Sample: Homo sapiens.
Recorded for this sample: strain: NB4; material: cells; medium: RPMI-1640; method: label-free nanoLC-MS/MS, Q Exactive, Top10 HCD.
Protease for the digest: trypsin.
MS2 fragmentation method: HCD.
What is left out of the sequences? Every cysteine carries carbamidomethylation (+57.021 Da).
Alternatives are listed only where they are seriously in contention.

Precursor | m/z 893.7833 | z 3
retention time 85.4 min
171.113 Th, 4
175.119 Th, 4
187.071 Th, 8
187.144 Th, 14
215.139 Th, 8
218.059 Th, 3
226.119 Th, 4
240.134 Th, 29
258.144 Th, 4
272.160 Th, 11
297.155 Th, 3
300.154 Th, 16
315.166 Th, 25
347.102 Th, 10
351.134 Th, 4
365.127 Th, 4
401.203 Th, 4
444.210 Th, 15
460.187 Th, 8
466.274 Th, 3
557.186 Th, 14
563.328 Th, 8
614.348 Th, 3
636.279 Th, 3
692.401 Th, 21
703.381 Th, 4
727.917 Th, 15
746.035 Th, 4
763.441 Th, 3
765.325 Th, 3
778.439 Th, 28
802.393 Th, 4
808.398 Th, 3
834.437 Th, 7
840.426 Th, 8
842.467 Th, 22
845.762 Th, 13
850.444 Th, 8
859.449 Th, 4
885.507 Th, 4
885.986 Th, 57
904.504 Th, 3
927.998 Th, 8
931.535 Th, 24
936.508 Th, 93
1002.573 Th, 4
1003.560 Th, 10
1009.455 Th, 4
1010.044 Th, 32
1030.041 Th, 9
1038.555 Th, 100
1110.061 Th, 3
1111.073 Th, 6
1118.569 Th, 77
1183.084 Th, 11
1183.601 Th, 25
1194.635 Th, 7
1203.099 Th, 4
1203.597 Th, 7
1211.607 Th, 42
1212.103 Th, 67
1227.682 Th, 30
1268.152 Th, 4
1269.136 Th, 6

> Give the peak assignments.
175.119 is y1, 563.328 is y5, 763.441 is y7, 931.535 is y9, 466.274 is y9 2+, 1002.573 is y10, 1227.682 is y12, 614.348 is y12 2+, 692.401 is y13 2+, 727.917 is y14 2+, 778.439 is y15 2+, 842.467 is y16 2+, 885.986 is y17 2+, 936.508 is y18 2+, 1010.044 is y19 2+, 1038.555 is y20 2+, 1118.569 is y21 2+, 1183.084 is y22 2+, 1211.607 is y23 2+, 1268.152 is y24 2+, 845.762 is y24 3+, 258.144 is b2, 315.166 is b3, 444.210 is b4, 927.998 is y18-NH3 2+, 1030.041 is y20-NH3 2+, 1110.061 is y21-NH3 2+, 1203.099 is y23-NH3 2+, 240.134 is b2-H2O, 297.155 is b3-H2O, 171.113 is internal LG, 187.071 is internal GE, 218.059 is internal CG, 226.119 is internal PQ, 272.160 is internal ATV, 300.154 is internal LGE, 347.102 is internal GEC, 365.127 is internal CGF, 460.187 is internal LGEC, 1203.597 is y23-NH3 2+ M+1, 1212.103 is y23 2+ M+1

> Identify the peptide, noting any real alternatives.
[Carbamyl]-TLGECGFTSQTARPQAPATVGLAFR, high, 99%